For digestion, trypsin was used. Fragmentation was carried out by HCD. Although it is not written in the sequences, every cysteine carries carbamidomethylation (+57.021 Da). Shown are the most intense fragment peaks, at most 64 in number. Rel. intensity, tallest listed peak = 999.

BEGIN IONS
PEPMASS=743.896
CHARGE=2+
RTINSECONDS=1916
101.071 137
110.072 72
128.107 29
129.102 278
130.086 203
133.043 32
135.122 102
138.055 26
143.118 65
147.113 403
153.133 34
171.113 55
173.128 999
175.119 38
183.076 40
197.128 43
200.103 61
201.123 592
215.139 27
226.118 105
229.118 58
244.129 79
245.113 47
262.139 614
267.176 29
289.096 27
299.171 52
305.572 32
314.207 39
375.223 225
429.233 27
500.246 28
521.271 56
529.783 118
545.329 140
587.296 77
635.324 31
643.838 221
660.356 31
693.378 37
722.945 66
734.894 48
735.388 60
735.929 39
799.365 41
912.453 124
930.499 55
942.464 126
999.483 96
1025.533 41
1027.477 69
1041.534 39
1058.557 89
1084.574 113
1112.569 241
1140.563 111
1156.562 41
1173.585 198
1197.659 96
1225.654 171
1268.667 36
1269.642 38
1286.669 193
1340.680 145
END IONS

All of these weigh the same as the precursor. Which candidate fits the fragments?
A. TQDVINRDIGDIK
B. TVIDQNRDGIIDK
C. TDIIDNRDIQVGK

B, peptide TVIDQNRDGIIDK. b and y ions that find a matching peak: 9 for A, 22 for B and 3 for C.

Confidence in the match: 99%
Ions assigned: immonium Q = 101.071 | y1-H2O = 129.102 | y1-NH3 = 130.086 | int GI-CO = 143.118 | y1 = 147.113 | int GI = 171.113 | a2 = 173.128 | b2 = 201.123 | int ID = 229.118 | y2-H2O = 244.129 | y2-NH3 = 245.113 | y2 = 262.139 | b3 = 314.207 | y3 = 375.223 | b4 = 429.233 | b9++ = 500.246 | y9-NH3++ = 521.271 | y9++ = 529.783 | y5 = 545.329 | y10++ = 587.296 | y11-NH3++ = 635.324 | y11++ = 643.838 | y6 = 660.356 | y12++ = 693.378 | parent-H2O++ = 734.894 | parent-NH3++ = 735.388 | y8 = 930.499 | b8 = 942.464 | b9 = 999.483 | y9-NH3 = 1041.534 | y9 = 1058.557 | a10 = 1084.574 | b10 = 1112.569 | y10-NH3 = 1156.562 | y10 = 1173.585 | a11 = 1197.659 | b11 = 1225.654 | y11-H2O = 1268.667 | y11-NH3 = 1269.642 | y11 = 1286.669 | b12 = 1340.680